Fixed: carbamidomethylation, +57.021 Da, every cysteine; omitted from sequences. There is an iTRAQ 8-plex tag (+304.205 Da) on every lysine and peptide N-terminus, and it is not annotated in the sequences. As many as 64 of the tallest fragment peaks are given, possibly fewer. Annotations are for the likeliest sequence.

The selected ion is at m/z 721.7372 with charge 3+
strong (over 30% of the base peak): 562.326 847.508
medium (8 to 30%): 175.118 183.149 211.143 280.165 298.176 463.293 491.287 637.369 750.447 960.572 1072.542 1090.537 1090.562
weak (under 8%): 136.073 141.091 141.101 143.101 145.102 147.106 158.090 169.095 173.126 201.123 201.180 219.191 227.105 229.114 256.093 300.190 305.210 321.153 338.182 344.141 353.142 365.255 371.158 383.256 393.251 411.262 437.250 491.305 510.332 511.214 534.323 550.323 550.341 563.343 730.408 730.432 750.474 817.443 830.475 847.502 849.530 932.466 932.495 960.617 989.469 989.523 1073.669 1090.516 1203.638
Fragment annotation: {"y1 +R": 175.118, "y2 +Y": 338.182, "y3 +V": 437.250, "y4 +I": 550.341, "y5 +S": 637.369, "y6 +I": 750.447, "y7 +P": 847.502, "y8 +I": 960.572, "y9 +L": 1073.669, "b1 +W": 491.287, "b2 +A": 562.326, "b4 +PA": 730.408, "b5 +S": 817.443, "b6 +D": 932.466, "b8 +GT": 1090.537, "b9 +L": 1203.638, "y1-NH3": 158.090, "y2-NH3": 321.153, "y7-NH3": 830.475, "b8-H2O": 1072.542, "a1": 463.293, "a2": 534.323, "int(AP-CO)": 141.101, "int(AP)": 169.095, "int(IS-CO)": 173.126, "int(IP-CO)": 183.149, "int(IS)": 201.123, "int(IP)": 211.143, "int(PIS-H2O)": 280.165, "int(PIS)": 298.176, "int(SIV)": 300.190, "immonium Y": 136.073, "intact tag": 305.210}
Peptide: WAPASDGTLIPISIVYR
P(correct): 0.99
PTMs: only the fixed ones | Formula: C94[13C]7H159N24[15N]O27 | Calculated monoisotopic mass: 2162.2042 Da | Error: -6.7 ppm | Share of listed intensity explained: 56% | Backbone bonds with an ion: 14 of 16 | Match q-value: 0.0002 | Precursor neutral mass: 2162.190 Da | Residues whose order the peaks leave open: P3-A4, G7-T8

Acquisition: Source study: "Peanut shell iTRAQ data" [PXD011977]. Derived from Arachis hypogaea. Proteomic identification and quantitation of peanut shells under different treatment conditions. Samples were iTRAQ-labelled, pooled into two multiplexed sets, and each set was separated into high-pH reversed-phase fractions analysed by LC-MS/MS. Sample conditions: run type: fraction series; material: shell; extract: high-pH reversed-phase peptide fraction; itraq channels: mixed treatment conditions. Proteolysis: trypsin. The instrument used was TripleTOF 5600.